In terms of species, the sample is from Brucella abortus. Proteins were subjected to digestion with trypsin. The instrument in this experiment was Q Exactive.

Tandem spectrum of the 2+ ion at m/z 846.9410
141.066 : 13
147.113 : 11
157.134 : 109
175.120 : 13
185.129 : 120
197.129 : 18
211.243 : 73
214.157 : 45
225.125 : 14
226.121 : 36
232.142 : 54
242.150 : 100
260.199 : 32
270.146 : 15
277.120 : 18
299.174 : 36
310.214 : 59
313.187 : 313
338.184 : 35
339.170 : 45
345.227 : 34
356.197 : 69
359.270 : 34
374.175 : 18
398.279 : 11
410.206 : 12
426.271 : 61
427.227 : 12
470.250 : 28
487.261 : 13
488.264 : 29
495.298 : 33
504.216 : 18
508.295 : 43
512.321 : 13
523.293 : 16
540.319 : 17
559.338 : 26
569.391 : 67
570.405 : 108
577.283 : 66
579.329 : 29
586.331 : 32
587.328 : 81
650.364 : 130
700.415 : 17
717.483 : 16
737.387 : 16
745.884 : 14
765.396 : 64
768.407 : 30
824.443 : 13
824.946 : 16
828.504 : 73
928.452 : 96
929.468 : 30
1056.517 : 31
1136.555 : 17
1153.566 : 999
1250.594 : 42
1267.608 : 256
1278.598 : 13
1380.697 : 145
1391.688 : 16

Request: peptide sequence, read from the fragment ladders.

The neutral mass calculated from the precursor m/z 846.9410 and charge 2+ is 1691.867 Da.

Start at 19.018 (water plus a proton) and follow the y series from the C-terminus:
y1 175.120: +156.102 = R
y2 232.142: +57.022 = G
y3 345.227: +113.085 = L/I
y4 508.295: +163.068 = Y
y5 579.329: +71.034 = A
y6 650.364: +71.035 = A
y7 765.396: +115.032 = D
y8 928.452: +163.056 = Y
y9 1056.517: +128.065 = Q
y10 1153.566: +97.049 = P
y11 1267.608: +114.042 = N
y12 1380.697: +113.089 = L/I
From the final y ion to the whole peptide (MH+): 312.18 = an unresolved gap

b-ion series, N-terminus onward, starting at 1.007 (a proton):
b2 185.129: +184.122 = a gap, perhaps A + L/I
b3 313.187: +128.058 = Q
b4 426.271: +113.084 = L/I
b5 540.319: +114.048 = N

The steps fix (184.122 Da)QLNPQYDAAYLGR, where a mass stands for residues that they leave open. I and L are not distinguished.

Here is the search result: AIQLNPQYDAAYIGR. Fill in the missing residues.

Gap 184.122 -> AI (184.121)
Calculated mass 1691.863 Da; observed 1691.867 Da.

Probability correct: 0.99
Fragment assignments: [(157.134, "a2"), (175.120, "y1"), (185.129, "b2"), (214.157, "internal-IQ-28"), (226.121, "internal-PQ"), (232.142, "y2"), (242.150, "internal-IQ"), (313.187, "b3"), (345.227, "y3"), (356.197, "internal-QLN"), (398.279, "a4"), (426.271, "b4"), (508.295, "y4"), (512.321, "a5"), (523.293, "b5-17"), (540.319, "b5"), (577.283, "y10(2+)"), (579.329, "y5"), (650.364, "y6"), (745.884, "y13-18(2+)"), (765.396, "y7"), (928.452, "y8"), (1056.517, "y9"), (1136.555, "y10-17"), (1153.566, "y10"), (1250.594, "y11-17"), (1267.608, "y11"), (1380.697, "y12")]